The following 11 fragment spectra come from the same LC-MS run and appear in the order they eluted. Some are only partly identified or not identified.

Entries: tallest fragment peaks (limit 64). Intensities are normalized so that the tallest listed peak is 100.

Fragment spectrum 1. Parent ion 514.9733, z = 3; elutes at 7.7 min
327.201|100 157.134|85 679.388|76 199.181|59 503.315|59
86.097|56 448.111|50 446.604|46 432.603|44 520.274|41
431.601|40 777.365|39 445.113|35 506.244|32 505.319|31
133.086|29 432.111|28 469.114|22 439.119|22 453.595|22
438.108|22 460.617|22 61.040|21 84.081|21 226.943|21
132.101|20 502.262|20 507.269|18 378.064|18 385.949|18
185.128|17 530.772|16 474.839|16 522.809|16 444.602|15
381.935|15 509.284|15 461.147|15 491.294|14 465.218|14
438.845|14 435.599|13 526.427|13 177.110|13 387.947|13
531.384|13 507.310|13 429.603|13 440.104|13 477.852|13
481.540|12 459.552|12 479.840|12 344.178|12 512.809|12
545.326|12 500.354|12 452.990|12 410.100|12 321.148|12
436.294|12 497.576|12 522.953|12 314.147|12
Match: unassigned

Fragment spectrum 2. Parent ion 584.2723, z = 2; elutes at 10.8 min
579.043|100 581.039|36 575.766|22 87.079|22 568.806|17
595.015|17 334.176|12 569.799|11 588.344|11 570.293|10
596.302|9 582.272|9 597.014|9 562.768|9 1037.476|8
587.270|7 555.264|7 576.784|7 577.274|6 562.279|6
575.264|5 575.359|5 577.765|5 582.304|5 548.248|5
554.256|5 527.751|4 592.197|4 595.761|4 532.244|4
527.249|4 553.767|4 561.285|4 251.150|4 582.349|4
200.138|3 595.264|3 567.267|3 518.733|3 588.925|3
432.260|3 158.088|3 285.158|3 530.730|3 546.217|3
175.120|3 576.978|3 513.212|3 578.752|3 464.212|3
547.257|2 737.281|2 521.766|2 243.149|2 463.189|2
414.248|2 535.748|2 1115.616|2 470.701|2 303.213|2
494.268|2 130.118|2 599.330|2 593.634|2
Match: NIGELGVEKR with an iron(III) ion in place of three protons (+52.911 Da); the site is not settled
ID confidence: possible, 40%
Interpreted peaks: y1 = 175.120, a2 = 200.138, b3 = 285.158, y2 = 303.213, y3-H2O = 414.248, y3 = 432.260, y8++ = 470.701, y9-NH3++ = 518.733, y9++ = 527.249, y9++ M+1 = 527.751, prec-H2O++ = 575.264, prec-NH3++ = 575.766, y5 = 588.344

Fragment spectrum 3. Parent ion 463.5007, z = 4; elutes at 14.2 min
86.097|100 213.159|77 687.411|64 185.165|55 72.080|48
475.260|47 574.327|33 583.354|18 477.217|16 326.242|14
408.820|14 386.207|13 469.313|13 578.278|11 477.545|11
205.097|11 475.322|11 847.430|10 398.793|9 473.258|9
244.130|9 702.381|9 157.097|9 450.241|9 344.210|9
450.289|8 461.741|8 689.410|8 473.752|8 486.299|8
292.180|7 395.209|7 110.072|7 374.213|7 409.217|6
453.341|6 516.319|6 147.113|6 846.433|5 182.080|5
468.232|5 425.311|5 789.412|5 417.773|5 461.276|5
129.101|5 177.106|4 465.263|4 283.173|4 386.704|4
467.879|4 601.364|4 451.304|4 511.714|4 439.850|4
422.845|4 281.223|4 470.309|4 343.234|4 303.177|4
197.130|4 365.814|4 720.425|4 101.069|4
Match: DC(cam)SVSANSKLVIVTAGAR via the M+3 peak
ID confidence: probable, 85%
Formula: C76H134N24O27S
Intensity explained: 41%
Organism: Equus caballus
Residues whose order the peaks leave open: D1-K9, L10-V11, G16-R18
Interpreted peaks: Imm-V = 72.080, Imm-L/I = 86.097, y3 = 303.177, internal-LVI = 326.242, y7++ = 344.210, y4 = 374.213, internal-LVIV = 425.311, y9++ = 450.289, y5 = 475.260, y6 = 574.327, y7 = 687.411

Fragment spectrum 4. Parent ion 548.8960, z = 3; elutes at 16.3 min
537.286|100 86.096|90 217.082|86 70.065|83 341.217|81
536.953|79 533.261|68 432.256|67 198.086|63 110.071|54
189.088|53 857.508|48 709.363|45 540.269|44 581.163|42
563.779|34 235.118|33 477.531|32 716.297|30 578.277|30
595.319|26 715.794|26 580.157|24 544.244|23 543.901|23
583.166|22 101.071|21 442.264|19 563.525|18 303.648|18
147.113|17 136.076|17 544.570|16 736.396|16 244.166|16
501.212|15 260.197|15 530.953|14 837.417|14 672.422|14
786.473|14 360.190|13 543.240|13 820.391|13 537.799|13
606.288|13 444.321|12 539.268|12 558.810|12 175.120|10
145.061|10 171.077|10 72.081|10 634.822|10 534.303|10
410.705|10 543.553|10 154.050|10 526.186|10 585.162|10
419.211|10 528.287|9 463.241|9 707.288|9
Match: GSAPDVPMQNYGSLR with an iron(III) ion in place of three protons (+52.911 Da); the site is not settled
ID confidence: probable, 90%
Interpreted peaks: Imm-P = 70.065, Imm-V = 72.081, Imm-L/I = 86.096, Imm-Q = 101.071, Imm-Y = 136.076, b2 = 145.061, y1 = 175.120, b3-H2O = 198.086, y7-NH3++ = 410.705, y7++ = 419.211, y4 = 432.256, y9++ = 533.261, b6 = 580.157, y5 = 595.319, y6 = 709.363, y7-NH3 = 820.391, y7 = 837.417

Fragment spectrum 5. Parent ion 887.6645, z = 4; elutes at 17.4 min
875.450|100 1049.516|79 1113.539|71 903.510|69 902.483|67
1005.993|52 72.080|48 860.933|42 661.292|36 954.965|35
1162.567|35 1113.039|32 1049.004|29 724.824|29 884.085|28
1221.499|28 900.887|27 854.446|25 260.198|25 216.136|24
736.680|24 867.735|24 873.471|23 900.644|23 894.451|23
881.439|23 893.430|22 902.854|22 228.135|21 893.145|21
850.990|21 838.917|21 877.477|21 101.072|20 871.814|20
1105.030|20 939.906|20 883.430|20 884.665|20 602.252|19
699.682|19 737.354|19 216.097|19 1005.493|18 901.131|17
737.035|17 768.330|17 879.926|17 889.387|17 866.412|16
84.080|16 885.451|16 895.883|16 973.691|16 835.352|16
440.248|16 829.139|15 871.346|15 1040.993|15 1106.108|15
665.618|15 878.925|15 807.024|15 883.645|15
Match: SKDLTDC(cam)QDSAVQSTGMAYIRPC(cam)PTC(cam)PMKVK via the M+3 peak
ID confidence: probable, 85%
Formula: C146H242N42O50S5
Intensity explained: 32%
Residues whose order the peaks leave open: S1-K2, D3-Q8, D9-A11, G16-M17, A18-K31
Interpreted peaks: Imm-V = 72.080, Imm-K-NH3 = 84.080, Imm-Q = 101.072, b2 = 216.136, b11-H2O++ = 602.252, y18+++ = 699.682, b13++ = 724.824, b14++ = 768.330, y14++ = 860.933, y23+++ = 866.412, y16++ = 954.965, y17++ = 1005.493, y17++ M+1 = 1005.993, y18++ = 1049.004, y19++ = 1113.039, y19++ M+1 = 1113.539, y20++ = 1162.567, b11 = 1221.499

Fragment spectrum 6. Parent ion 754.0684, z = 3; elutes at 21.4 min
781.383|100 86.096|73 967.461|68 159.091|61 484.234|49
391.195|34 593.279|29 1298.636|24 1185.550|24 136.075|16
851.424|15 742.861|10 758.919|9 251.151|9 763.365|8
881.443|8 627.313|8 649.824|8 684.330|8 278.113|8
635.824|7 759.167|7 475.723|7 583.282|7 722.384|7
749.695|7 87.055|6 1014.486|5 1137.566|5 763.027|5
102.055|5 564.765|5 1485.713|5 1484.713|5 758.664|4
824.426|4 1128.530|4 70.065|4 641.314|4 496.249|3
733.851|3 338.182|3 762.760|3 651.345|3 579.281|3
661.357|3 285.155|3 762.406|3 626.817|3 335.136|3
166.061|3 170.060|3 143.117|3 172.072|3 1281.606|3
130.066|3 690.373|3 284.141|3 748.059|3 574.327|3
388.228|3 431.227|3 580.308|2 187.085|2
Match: QKNPVLQQVAC(cam)LGYSSVVNR
ID confidence: possible, 45%
Interpreted peaks: Imm-P = 70.065, Imm-L/I = 86.096, Imm-N = 87.055, Imm-Y = 136.075, y3 = 388.228, y5 = 574.327, y6 = 661.357, b12++ = 690.373, prec-H2O+++ = 748.059, y7 = 824.426, y8 = 881.443

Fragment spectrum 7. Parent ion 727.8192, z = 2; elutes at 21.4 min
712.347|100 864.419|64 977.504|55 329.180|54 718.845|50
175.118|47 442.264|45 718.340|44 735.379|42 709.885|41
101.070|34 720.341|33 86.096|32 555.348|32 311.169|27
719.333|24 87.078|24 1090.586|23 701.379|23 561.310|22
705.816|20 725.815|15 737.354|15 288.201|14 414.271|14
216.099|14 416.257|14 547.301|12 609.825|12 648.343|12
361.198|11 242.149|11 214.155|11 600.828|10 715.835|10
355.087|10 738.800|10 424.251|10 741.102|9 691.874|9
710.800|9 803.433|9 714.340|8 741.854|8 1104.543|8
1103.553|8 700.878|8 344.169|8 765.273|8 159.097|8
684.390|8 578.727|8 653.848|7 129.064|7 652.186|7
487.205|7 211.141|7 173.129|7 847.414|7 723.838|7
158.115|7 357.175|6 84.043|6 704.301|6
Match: IANADNLESIWR with an iron(III) ion in place of three protons (+52.911 Da) (unlocalised)
ID confidence: possible, 40%
Interpreted peaks: Imm-E-H2O = 84.043, Imm-L/I = 86.096, y1 = 175.118, y2-NH3 = 344.169, y2 = 361.198, y4 = 561.310, y9++ = 578.727, b6 = 652.186, b7 = 765.273, y6 = 803.433

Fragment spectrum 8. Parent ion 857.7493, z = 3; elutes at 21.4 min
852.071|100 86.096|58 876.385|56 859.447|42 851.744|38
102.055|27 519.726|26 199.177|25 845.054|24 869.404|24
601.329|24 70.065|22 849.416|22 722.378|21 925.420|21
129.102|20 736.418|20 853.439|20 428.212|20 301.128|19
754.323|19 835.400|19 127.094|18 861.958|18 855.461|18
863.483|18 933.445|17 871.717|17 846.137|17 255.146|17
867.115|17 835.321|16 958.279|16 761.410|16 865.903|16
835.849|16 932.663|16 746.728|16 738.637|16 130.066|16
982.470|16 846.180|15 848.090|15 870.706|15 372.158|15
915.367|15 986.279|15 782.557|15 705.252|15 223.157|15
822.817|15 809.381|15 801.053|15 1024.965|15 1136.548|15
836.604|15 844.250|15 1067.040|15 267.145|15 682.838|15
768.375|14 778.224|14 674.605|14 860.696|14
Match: not identified

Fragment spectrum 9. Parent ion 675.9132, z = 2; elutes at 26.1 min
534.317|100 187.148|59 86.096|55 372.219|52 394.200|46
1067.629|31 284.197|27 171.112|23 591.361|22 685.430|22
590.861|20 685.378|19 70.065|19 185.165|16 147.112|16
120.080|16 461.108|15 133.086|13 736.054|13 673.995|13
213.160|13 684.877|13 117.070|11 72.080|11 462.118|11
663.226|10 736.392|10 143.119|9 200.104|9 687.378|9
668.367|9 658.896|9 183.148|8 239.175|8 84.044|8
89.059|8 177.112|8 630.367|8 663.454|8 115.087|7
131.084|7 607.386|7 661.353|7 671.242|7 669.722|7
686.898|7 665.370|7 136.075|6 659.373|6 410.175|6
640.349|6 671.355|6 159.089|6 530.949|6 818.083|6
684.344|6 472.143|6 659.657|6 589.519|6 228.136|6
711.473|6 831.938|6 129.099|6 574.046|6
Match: AVLPQMPLQLIK
ID confidence: unlikely, 35%
Interpreted peaks: Imm-P = 70.065, Imm-V = 72.080, Imm-Q-NH3 = 84.044, Imm-L/I = 86.096, a2 = 143.119, y1 = 147.112, b2 = 171.112, b3 = 284.197, y9++ = 534.317, y10++ = 590.861, y10++ M+1 = 591.361, b6 = 640.349, y6 = 711.473, y9 = 1067.629

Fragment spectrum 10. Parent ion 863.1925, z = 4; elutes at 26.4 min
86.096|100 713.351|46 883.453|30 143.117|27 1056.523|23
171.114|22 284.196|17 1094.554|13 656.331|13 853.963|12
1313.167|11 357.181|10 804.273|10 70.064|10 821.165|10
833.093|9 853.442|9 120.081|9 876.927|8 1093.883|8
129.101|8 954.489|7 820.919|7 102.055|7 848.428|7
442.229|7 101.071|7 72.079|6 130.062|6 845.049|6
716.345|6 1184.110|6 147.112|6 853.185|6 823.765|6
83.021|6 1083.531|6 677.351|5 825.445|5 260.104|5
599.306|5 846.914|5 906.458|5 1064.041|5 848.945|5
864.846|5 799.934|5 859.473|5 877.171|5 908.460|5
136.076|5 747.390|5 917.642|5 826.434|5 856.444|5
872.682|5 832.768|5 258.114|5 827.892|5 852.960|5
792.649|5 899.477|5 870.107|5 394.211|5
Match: GILNMFQMTIKKSQNVYELQEAGIGGICHAR
ID confidence: probable, 90%
Formula: C150H245N43O44S3
Intensity explained: 57%
Residues whose order the peaks leave open: G1-I2, N4-Q20, I27-R31
Interpreted peaks: Imm-V = 72.079, Imm-L/I = 86.096, Imm-Q = 101.071, Imm-E = 102.055, Imm-F = 120.081, Imm-Y = 136.076, a2 = 143.117, b2 = 171.114, internal-QM = 260.104, b3 = 284.196, y7++ = 357.181, y9++ = 442.229, y5 = 599.306, y6 = 656.331, y7 = 713.351, y8 = 826.434, b21+++ = 832.768, b22+++ = 856.444, y9 = 883.453, y17-H2O++ = 906.458, y10 = 954.489, y11 = 1083.531, y29+++ = 1093.883, b20++ = 1184.110

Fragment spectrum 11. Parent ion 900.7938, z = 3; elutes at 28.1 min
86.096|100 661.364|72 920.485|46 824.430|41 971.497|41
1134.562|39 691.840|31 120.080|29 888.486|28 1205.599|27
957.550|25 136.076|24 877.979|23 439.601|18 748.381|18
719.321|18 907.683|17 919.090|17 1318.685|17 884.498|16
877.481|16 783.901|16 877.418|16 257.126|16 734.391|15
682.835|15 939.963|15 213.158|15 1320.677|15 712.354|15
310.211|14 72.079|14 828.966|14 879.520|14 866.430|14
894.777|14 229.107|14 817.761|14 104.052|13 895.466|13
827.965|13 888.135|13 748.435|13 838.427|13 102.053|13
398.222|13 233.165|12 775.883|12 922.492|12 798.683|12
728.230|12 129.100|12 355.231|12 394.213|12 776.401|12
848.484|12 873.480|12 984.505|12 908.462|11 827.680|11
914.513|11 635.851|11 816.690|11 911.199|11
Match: QQKEPMIGVNQELAYFYPELFR
ID confidence: probable, 90%
Formula: C125H186N30O35S
Intensity explained: 43%
Organism: Bos taurus
Residues whose order the peaks leave open: K3-E12, P18-R22
Interpreted peaks: Imm-V = 72.079, Imm-L/I = 86.096, Imm-M = 104.052, Imm-F = 120.080, Imm-Y = 136.076, b2 = 257.126, y5 = 661.364, b12-H2O++ = 682.835, b12++ = 691.840, b13++ = 748.381, b14++ = 783.901, y6 = 824.430, prec-H2O+++ = 894.777, y7 = 971.497, y8 = 1134.562, y9 = 1205.599, y10 = 1318.685

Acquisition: The protein sample was treated with trypsin for digestion. Fragmentation used: CID.